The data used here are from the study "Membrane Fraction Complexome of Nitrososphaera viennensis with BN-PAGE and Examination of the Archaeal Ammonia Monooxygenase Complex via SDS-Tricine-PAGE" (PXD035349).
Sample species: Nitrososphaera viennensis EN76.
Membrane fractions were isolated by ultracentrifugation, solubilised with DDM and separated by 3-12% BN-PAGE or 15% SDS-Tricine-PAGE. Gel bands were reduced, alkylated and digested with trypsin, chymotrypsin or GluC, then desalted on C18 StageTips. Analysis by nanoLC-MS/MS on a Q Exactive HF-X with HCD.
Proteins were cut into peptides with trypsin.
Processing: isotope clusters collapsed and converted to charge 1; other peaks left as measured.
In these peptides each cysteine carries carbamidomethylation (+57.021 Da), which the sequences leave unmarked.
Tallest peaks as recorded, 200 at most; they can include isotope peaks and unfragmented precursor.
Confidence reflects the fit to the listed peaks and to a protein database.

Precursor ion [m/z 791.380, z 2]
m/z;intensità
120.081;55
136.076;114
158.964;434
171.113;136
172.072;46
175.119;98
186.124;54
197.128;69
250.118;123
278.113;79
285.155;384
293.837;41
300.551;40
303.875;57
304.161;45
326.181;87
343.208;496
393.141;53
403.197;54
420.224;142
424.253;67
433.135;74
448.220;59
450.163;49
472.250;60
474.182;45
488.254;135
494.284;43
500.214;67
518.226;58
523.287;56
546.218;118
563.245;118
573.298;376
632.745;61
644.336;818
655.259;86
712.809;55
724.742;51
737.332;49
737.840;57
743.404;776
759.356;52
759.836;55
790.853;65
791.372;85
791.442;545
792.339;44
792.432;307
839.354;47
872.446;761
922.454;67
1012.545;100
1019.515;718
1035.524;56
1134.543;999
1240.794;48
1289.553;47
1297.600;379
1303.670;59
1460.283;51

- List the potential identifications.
    LGNYDFEVATEPAR (0.99)

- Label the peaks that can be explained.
  120.081: F immonium, 136.076: Y immonium, 171.113: b2, 172.072: GN internal, 175.119: y1, 250.118: NY-CO internal, 278.113: NY internal, 285.155: b3, 326.181: y3-NH3, 343.208: y3, 393.141: NYD internal, 420.224: a4, 448.220: b4, 450.163: GNYD internal, 472.250: y4, 546.218: b5-NH3, 563.245: b5, 573.298: y5, 644.336: y6, 743.404: y7, 839.354: b7, 872.446: y8, 1019.515: y9, 1134.543: y10, 1297.600: y11

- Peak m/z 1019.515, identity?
  m/z 1019.515 represents y9, namely the last 9 residues (FEVATEPAR), charge 1+.